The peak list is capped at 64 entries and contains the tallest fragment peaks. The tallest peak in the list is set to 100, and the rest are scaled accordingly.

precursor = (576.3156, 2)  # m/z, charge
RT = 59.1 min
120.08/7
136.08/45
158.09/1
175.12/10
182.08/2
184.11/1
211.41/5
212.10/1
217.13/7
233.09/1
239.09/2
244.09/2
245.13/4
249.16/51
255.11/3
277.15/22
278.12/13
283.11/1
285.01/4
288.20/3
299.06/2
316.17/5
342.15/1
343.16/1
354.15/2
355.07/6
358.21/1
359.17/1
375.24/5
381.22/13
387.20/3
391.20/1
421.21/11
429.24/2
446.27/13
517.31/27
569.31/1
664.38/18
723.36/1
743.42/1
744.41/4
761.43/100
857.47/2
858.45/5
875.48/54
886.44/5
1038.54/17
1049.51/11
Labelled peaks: {"y1": 175.12, "y2": 288.20, "y3": 375.24, "y4": 446.27, "y5": 517.31, "y6": 664.38, "y7": 761.43, "y7++": 381.22, "y8": 875.48, "y9": 1038.54, "b2": 277.15, "b3": 391.20, "y1-NH3": 158.09, "y3-NH3": 358.21, "y4-NH3": 429.24, "y7-H2O": 743.42, "y7-NH3": 744.41, "y8-H2O": 857.47, "y8-NH3": 858.45, "a2": 249.16, "internal NP-CO": 184.11, "internal NP": 212.10, "internal PF-CO": 217.13, "internal PF": 245.13, "internal PFA": 316.17, "internal NPF": 359.17, "internal PFAA": 387.20, "imm F": 120.08, "imm Y": 136.08}
Proposed peptide: IYNPFAASLR (99%)
PTMs: none; Calculated mass: 1150.6135 Da; Precursor error: +2.7 ppm; Explained intensity: 85%; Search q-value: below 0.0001; From protein: ABC transporter, periplasmic substrate-binding protein, hypothetical (BruAb1_0010, Q57G01); Protein's organism: Brucella abortus; Measured neutral mass: 1150.617 Da; Stretches of unproven order: none

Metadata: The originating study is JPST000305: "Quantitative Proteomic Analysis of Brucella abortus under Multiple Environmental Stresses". The origin of the sample is Brucella abortus. Proteins were digested with trypsin. The mass spectrometer was Q Exactive.